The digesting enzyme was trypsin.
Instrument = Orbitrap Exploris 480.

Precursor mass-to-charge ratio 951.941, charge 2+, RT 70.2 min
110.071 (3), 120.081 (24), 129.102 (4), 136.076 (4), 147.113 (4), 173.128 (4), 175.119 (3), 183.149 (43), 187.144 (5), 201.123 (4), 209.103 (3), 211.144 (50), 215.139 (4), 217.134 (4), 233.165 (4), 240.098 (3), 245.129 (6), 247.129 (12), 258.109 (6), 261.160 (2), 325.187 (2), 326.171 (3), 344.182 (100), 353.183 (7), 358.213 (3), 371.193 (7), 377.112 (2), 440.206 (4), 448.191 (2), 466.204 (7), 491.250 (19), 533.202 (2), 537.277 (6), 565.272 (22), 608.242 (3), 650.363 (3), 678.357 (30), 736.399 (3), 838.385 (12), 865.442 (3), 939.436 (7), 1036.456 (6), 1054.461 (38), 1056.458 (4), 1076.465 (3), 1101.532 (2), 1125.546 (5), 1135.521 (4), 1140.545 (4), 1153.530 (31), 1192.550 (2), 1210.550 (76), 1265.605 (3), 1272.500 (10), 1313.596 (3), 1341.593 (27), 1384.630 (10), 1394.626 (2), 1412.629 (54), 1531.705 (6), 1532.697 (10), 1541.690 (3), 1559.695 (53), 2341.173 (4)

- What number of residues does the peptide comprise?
  18 residues in total.

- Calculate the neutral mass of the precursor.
  Multiplying (m/z − 1.00728) by 2 gives a neutral mass of 1901.867 Da.

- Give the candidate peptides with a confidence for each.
  HAGAEVIC[Carbamidomethyl]TDVGMAFPLD (99%)

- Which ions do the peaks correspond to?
  y2	247.13
y3	344.18
y4	491.25
b2	209.10
b5	466.20
b6	565.27
b7	678.36
b8	838.39
b9	939.44
b10	1054.46
b11	1153.53
b12	1210.55
b13	1341.59
b14	1412.63
b15	1559.70
y3-18	326.17
b5-18	448.19
b10-18	1036.46
b11-18	1135.52
b12-18	1192.55
b14-18	1394.63
b15-18	1541.69
a6	537.28
a7	650.36
a13	1313.60
a14	1384.63
a15	1531.71
int PL-28	183.15
int PL	211.14
int FP-28	217.13
int GAE-18	240.10
int FP	245.13
int GAE	258.11
int FPL	358.21
int C[Carbamidomethyl]TD	377.11
imm H	110.07
imm F	120.08
a15 isotope	1532.70

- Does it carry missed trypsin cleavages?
  Count: 0.

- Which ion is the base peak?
  m/z 344.182 is labelled y3, which refers to the last 3 residues (PLD), charge 1+.

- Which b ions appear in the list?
  b2, b5, b6, b7, b8, b9, b10, b11, b12, b13, b14 and b15.

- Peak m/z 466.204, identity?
  The peak at m/z 466.204 belongs to b5, i.e. the first 5 residues (HAGAE), charge 1+.